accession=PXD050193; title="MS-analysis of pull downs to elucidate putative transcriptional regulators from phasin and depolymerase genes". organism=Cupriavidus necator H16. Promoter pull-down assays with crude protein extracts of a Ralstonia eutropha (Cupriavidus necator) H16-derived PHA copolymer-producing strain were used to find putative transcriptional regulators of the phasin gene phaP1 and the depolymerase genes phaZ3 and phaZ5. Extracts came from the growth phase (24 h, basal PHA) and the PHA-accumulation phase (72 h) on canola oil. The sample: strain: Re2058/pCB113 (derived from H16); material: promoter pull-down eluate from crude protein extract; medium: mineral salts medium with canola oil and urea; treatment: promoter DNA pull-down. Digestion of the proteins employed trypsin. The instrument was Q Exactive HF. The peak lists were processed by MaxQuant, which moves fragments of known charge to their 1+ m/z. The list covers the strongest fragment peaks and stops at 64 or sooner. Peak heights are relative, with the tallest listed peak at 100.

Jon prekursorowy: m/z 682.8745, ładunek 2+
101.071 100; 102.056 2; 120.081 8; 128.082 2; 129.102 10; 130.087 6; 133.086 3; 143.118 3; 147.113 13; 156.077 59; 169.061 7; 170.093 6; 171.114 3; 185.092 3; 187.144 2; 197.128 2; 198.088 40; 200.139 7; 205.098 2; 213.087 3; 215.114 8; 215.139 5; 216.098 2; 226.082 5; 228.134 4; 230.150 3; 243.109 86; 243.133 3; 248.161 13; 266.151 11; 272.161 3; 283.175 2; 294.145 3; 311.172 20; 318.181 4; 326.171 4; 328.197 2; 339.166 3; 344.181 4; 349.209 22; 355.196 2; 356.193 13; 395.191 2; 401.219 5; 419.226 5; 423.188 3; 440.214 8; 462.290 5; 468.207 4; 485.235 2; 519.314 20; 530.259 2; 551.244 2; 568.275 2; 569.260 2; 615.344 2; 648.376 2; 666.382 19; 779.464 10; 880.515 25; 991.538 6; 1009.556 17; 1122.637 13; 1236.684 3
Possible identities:
#1 [Carbamidomethyl]-ANLETLFGLTTK (0.55)
Measured neutral mass: 1363.734 Da
Explained peaks:
101.071 100 a1; 102.056 2 imm. E; 120.081 8 imm. F; 128.082 2 n/a; 129.102 10 y1-18; 130.087 6 y1-17; 133.086 3 n/a; 143.118 3 GL-28 internal; 147.113 13 y1; 156.077 59 n/a; 169.061 7 n/a; 170.093 6 n/a; 171.114 3 GL internal; 185.092 3 n/a; 187.144 2 TL-28 internal; 197.128 2 TL-18 internal; 198.088 40 n/a; 200.139 7 NL-28 internal; 205.098 2 FG internal; 213.087 3 n/a; 215.114 8 a2; 215.139 5 TL internal; 216.098 2 n/a; 226.082 5 b2-17; 228.134 4 NL internal; 230.150 3 y2-18; 243.109 86 b2; 243.133 3 LE internal; 248.161 13 y2; 266.151 11 n/a; 272.161 3 GLT internal; 283.175 2 n/a; 294.145 3 n/a; 311.172 20 n/a; 318.181 4 LFG internal; 326.171 4 LET-18 internal; 328.197 2 a3; 339.166 3 b3-17; 344.181 4 LET internal; 349.209 22 y3; 355.196 2 n/a; 356.193 13 b3; 395.191 2 n/a; 401.219 5 n/a; 419.226 5 TLFG internal; 423.188 3 n/a; 440.214 8 n/a; 462.290 5 y4; 468.207 4 b4-17; 485.235 2 b4; 519.314 20 y5; 530.259 2 n/a; 551.244 2 n/a; 568.275 2 b5-18; 569.260 2 b5-17; 615.344 2 n/a; 648.376 2 y6-18; 666.382 19 y6; 779.464 10 y7; 880.515 25 y8; 991.538 6 y9-18; 1009.556 17 y9; 1122.637 13 y10; 1236.684 3 y11